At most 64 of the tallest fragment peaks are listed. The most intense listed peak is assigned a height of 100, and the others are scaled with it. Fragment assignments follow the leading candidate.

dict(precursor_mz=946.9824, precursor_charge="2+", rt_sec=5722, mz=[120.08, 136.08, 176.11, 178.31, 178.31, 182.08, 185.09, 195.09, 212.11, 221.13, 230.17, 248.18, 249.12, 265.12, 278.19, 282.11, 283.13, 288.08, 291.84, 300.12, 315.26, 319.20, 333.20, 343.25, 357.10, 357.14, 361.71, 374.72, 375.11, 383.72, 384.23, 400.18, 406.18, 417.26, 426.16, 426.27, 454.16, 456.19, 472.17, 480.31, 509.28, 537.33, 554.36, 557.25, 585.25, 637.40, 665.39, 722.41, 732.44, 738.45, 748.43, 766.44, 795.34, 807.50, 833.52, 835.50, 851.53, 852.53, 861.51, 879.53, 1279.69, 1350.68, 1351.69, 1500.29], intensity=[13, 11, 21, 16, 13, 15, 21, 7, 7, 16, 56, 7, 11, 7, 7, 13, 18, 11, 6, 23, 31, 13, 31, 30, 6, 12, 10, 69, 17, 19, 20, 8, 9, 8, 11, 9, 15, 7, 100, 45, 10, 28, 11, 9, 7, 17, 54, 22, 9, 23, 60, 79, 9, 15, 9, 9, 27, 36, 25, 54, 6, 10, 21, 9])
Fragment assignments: 182.08 is y(1) | 283.13 is y(2) | 343.25 is b(1) | 480.31 is b(2) | 537.33 is b(3) | 665.39 is b(4) | 766.44 is b(5) | 879.53 is b(6) | 1350.68 is b(11) | 265.12 is y(2)-H2O | 748.43 is b(5)-H2O | 861.51 is b(6)-H2O | 315.26 is a(1) | 637.40 is a(4) | 738.45 is a(5) | 851.53 is a(6) | 282.11 is internal PSD-H2O | 288.08 is internal DGD | 300.12 is internal PSD | 357.14 is internal PSDG | 375.11 is internal SDGD | 472.17 is internal PSDGD | 585.25 is internal PSDGDI | 120.08 is immonium F | 136.08 is immonium Y | 230.17 is tag ion
ID: [+229.1629]-IHGQTIPSDGDIFTY (prob. 0.99)
Modified residues: a TMT 6/10/11-plex tag on the N-terminus | Formula: C83[13C]4H130N19[15N]O27 | Precursor mass error: -0.9 ppm | Matched intensity: 59% | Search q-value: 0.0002 | Protein match: Aldehyde dehydrogenase 1A1 (Aldh1a1, P24549) | Protein positions: 140-154 | Protein's organism: Mus musculus | Specificity: one end was not made by the enzyme | Order not shown by the fragments: P7-D11, I12-F13

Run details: Source species: Mus musculus. The proteins underwent trypsin digestion. How were the spectra acquired? On Orbitrap Fusion Lumos, using HCD.